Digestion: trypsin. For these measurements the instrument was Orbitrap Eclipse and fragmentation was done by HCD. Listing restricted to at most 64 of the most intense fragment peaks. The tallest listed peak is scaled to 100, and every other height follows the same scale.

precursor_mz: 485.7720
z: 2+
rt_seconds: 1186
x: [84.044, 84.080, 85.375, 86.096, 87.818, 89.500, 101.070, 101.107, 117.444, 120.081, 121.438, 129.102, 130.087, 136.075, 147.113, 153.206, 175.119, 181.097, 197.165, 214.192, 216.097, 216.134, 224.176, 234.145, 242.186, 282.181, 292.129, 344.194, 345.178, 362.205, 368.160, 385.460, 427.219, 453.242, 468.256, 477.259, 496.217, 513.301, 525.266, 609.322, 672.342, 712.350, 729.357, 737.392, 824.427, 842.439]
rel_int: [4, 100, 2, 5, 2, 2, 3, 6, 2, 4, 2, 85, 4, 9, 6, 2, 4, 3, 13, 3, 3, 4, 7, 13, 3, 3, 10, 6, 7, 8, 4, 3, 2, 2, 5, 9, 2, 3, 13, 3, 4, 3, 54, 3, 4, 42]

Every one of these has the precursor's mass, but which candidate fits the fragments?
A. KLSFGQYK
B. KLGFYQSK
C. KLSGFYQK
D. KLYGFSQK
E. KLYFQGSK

B, i.e. KLGFYQSK.

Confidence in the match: 99%
Fragment assignments: 84.044: Q-NH3 immonium | 84.080: K-NH3 immonium | 86.096: L/I immonium | 101.070: Q immonium | 101.107: a1 | 120.081: F immonium | 129.102: y1-H2O | 130.087: y1-NH3 | 136.075: Y immonium | 147.113: y1 | 214.192: a2 | 216.097: int QS | 216.134: y2-H2O | 224.176: b2-H2O | 234.145: y2 | 242.186: b2 | 282.181: b3-NH3 | 292.129: int YQ | 344.194: y3-H2O | 345.178: y3-NH3 | 362.205: y3 | 368.160: int GFY | 477.259: precursor-NH3^2+ | 496.217: int GFYQ | 525.266: y4 | 729.357: y6 | 737.392: b6 | 824.427: b7 | 842.439: y7